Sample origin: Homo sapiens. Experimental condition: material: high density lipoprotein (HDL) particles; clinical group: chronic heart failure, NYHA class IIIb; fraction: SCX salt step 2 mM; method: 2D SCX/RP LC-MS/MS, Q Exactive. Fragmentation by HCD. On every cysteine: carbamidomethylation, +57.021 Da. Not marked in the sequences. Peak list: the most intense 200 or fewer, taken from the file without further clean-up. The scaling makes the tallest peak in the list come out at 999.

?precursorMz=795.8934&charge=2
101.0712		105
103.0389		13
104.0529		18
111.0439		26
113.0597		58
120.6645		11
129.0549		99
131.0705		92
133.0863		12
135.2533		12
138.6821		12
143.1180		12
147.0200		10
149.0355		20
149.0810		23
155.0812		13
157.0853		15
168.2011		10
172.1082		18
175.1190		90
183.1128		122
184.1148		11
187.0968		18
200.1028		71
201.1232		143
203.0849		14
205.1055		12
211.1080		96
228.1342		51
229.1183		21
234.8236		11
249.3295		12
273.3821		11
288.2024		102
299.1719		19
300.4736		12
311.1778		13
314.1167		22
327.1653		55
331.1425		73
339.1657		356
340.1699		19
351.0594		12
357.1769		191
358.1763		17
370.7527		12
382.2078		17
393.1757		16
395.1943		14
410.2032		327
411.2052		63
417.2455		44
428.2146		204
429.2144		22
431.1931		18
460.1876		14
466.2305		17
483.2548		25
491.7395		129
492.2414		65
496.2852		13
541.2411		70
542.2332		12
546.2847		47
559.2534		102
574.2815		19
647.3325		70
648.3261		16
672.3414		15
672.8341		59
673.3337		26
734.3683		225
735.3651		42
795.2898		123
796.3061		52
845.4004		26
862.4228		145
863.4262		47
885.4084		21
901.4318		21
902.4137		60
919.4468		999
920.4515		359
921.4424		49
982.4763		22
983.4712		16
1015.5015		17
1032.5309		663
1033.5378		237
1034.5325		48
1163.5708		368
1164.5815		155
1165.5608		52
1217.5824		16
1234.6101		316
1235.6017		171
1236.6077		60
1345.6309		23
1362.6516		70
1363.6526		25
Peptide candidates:
- EVQAMLGQSTEELR	0.99
Chemical formula: C65H111N19O25S
Calculated monoisotopic mass: 1589.7719 Da
Explained intensity: 78%
Precursor neutral mass: 1589.772 Da
Fragment matches:
Imm-Q	101.0712
Imm-M	104.0529
internal QA-CO	172.1082
y1	175.1190
internal QA	200.1028
a2	201.1232
internal AM	203.0849
b2-H2O	211.1080
internal VQ	228.1342
b2	229.1183
y2	288.2024
internal VQA	299.1719
internal QAM	331.1425
b3-H2O	339.1657
b3-H2O M+1	340.1699
b3	357.1769
b4-H2O	410.2032
b4-H2O M+1	411.2052
y3	417.2455
b4	428.2146
b4 M+1	429.2144
b5-H2O	541.2411
b5-NH3	542.2332
y4	546.2847
b5	559.2534
y5	647.3325
b6	672.3414
y12-H2O++	672.8341
y12-H2O++ M+1	673.3337
y6	734.3683
y6 M+1	735.3651
y7-NH3	845.4004
y7	862.4228
y7 M+1	863.4262
y8-H2O	901.4318
y8-NH3	902.4137
y8	919.4468
y8 M+1	920.4515
y9-NH3	1015.5015
y9	1032.5309
y9 M+1	1033.5378
y9 M+2	1034.5325
y10	1163.5708
y10 M+1	1164.5815
y11-NH3	1217.5824
y11	1234.6101
y12-NH3	1345.6309